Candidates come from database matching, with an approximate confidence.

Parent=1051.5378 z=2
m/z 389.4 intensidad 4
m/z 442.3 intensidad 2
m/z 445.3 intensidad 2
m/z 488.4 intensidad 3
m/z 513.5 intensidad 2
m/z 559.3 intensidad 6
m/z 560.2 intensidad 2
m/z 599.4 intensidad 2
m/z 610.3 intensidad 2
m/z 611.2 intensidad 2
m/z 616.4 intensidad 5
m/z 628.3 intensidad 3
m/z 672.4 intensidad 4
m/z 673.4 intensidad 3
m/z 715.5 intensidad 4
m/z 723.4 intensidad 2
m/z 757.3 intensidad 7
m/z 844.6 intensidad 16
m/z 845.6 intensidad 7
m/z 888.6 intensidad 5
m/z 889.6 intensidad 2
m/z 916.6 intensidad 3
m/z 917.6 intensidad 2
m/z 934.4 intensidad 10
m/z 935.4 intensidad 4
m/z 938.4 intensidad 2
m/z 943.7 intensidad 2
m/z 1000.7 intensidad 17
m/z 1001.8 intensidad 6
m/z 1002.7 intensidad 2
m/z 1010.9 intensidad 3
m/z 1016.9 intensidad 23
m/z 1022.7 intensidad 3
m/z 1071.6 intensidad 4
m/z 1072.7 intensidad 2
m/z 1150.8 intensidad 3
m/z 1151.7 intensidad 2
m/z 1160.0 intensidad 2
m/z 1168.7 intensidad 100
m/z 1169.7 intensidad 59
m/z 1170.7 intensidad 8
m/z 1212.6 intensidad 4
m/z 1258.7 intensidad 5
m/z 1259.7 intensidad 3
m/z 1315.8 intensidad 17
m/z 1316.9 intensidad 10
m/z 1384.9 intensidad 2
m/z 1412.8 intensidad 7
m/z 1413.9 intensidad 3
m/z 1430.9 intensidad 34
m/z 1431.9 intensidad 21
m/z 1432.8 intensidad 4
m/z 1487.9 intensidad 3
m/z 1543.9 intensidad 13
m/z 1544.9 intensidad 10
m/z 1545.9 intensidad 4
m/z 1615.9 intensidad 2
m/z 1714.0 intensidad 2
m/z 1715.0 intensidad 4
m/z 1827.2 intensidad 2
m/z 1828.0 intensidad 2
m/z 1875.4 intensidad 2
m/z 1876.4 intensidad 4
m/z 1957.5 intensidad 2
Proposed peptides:
- VQDSEIS(fo)FPAGVEVQVLEK	highly likely
Modified residues: formylation on S7
Theoretical neutral mass: 2101.0579 Da
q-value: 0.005
Observed mass: 2101.061 Da
Stretches of unproven order: V1-E5, E18-K19
Peak identities: y3 = 389.4 | y4 = 488.4 | b5 = 559.3 | b5 isotope = 560.2 | y5-NH3 = 599.4 | y5 = 616.4 | b6 = 672.4 | y6 = 715.5 | y7 = 844.6 | y7 isotope = 845.6 | b8-H2O = 916.6 | b8 = 934.4 | b8 isotope = 935.4 | y8 = 943.7 | y9 = 1000.7 | y9 isotope = 1001.8 | y10 = 1071.6 | y10 isotope = 1072.7 | y11-H2O = 1150.8 | y11 = 1168.7 | y11 isotope = 1169.7 | b12 = 1258.7 | b12 isotope = 1259.7 | y12 = 1315.8 | y12 isotope = 1316.9 | y13-H2O = 1412.8 | y13 = 1430.9 | y13 isotope = 1431.9 | y14 = 1543.9 | y14 isotope = 1544.9 | b16 = 1714.0 | b17 = 1827.2 | b17 isotope = 1828.0

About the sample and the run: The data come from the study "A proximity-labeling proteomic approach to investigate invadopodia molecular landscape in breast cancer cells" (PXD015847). Material from Homo sapiens was analysed. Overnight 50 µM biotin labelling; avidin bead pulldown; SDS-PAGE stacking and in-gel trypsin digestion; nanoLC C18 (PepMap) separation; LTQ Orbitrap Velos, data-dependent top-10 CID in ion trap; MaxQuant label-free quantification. Digestion: trypsin. The instrument was LTQ Orbitrap Velos. Expect fragment mass errors of up to 0.5 m/z.